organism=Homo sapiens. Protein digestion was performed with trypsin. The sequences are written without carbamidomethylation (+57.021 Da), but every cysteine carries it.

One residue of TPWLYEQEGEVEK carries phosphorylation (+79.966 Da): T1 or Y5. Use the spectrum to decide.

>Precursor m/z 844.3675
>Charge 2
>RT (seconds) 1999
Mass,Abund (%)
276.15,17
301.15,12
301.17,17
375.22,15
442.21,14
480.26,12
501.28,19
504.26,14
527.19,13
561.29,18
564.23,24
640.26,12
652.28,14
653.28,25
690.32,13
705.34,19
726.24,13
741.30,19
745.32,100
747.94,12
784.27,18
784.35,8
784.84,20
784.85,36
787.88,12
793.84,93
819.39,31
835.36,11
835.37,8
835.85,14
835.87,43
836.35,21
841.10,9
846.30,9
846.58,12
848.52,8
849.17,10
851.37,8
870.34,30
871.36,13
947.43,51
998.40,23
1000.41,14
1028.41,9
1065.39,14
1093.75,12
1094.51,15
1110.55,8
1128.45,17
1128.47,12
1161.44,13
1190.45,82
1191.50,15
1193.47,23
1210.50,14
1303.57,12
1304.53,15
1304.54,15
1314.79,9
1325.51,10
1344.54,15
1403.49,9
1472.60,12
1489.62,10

Modification at Y5 explains y_11²⁺ at 745.32, y_12²⁺ at 793.84 and y_9 at 1190.45; modification at T1 does not. Answer: Y5 (TPWLY[Phospho]EQEGEVEK).

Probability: 99%
Peak identities:
| m/z | ion |
|---|---|
| 745.32 | y_11²⁺ |
| 793.84 | y_12²⁺ |
| 1190.45 | y_9 |
| 947.43 | y_8 |
| 870.34 | b_6 |
| 998.40 | b_7 |
| 784.84 | y_12-H2O²⁺ |
| 741.30 | b_5 |
| 561.29 | y_5 |
| 276.15 | y_2 |
| 375.22 | y_3 |
| 652.28 | y_10²⁺ |
| 504.26 | y_4 |
| 835.85 | parent-NH3²⁺ |
| 690.32 | y_6 |
| 1472.60 | y_11-NH3 |
| 480.26 | b_4-H2O |
| 1303.57 | y_10 |
| 835.36 | parent-H2O²⁺ |
| 1489.62 | y_11 |